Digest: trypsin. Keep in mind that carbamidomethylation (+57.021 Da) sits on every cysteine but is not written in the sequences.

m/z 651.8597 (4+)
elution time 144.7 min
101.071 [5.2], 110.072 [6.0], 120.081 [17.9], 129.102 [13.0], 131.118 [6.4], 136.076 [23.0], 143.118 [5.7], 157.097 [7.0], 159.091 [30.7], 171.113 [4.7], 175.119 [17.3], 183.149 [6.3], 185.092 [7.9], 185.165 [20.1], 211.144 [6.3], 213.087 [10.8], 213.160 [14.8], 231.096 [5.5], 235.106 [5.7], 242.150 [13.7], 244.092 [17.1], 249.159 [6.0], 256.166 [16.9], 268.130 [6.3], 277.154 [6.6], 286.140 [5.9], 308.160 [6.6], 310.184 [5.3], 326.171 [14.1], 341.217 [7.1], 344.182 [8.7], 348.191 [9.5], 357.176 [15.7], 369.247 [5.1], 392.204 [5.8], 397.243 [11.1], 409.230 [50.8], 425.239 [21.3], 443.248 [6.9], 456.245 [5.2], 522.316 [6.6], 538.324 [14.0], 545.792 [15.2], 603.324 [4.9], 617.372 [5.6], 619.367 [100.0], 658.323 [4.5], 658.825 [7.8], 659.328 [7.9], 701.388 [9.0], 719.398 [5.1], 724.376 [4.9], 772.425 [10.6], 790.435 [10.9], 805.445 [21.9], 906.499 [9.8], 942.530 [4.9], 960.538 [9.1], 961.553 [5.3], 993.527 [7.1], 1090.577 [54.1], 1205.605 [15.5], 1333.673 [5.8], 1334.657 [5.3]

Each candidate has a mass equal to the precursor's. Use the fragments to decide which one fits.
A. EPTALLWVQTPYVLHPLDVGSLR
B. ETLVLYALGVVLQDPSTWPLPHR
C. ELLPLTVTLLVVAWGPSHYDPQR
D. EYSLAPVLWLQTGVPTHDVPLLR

B fits best. Count the b and y ions that match: 1 for A, 18 for B, 1 for C and 1 for D.

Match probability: 0.99
Identified fragments:
mz,ion
619.367,y_5
1090.577,y_9
409.230,y_3
159.091,Imm-W
136.076,Imm-Y
805.445,y_6
425.239,b_4-H2O
185.165,internal-LV-CO
175.119,y_1
244.092,internal-QD
256.166,internal-GVV
357.176,internal-LQD
1205.605,y_10
545.792,y_9++
213.160,internal-LV
326.171,b_3-H2O
538.324,b_5-H2O
242.150,internal-LQ
129.102,internal-GV-CO
790.435,b_7
213.087,b_2-H2O
772.425,b_7-H2O
906.499,y_7
348.191,internal-LYA
960.538,b_9
701.388,b_6-H2O
344.182,b_3
185.092,internal-PS
659.328,y_11-NH3++ isotope
658.825,y_11-NH3++
341.217,internal-VLQ
993.527,y_8
157.097,internal-GV
443.248,b_4
277.154,internal-LY
522.316,y_4
183.149,internal-PL-CO
211.144,internal-PL
268.130,internal-PST-H2O
110.072,Imm-H
249.159,internal-LY-CO
286.140,internal-PST
392.204,y_3-NH3
1333.673,y_11
235.106,internal-YA
143.118,internal-LG-CO
231.096,b_2
310.184,y_5++
101.071,Imm-Q
456.245,internal-VLQD
369.247,internal-LGVV
719.398,b_6
942.530,b_9-H2O
171.113,internal-LG
658.323,y_11-H2O++